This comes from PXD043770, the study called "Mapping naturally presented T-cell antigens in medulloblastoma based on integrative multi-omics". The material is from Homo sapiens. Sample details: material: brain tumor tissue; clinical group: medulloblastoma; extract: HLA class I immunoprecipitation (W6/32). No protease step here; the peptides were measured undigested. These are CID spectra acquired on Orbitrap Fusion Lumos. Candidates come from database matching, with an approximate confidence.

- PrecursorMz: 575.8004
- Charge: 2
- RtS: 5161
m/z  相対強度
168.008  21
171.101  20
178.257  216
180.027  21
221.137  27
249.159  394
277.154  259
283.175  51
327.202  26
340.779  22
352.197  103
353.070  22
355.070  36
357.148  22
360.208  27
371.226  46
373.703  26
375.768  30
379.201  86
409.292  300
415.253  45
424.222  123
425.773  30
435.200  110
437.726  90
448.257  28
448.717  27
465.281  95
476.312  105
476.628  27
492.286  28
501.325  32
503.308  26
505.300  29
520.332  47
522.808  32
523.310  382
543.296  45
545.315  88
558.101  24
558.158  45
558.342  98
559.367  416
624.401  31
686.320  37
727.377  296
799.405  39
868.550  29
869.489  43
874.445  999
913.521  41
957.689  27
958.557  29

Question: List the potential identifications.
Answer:
#1 YLFFDLPHV: 99%

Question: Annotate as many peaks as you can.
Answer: 874.445 is y7, 249.159 is a2, 727.377 is y6, 277.154 is b2, 424.222 is b3, 352.197 is y3, 465.281 is y4, 437.726 is y7^2, 799.405 is b6, 686.320 is b5

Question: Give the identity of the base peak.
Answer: Peak at m/z 874.445, assigned y7: the last 7 residues (FFDLPHV), charge 1+.

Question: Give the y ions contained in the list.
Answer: y3, y4, y6 and y7.

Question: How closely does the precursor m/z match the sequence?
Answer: Calc. m/z 575.8002, error +0.3 ppm.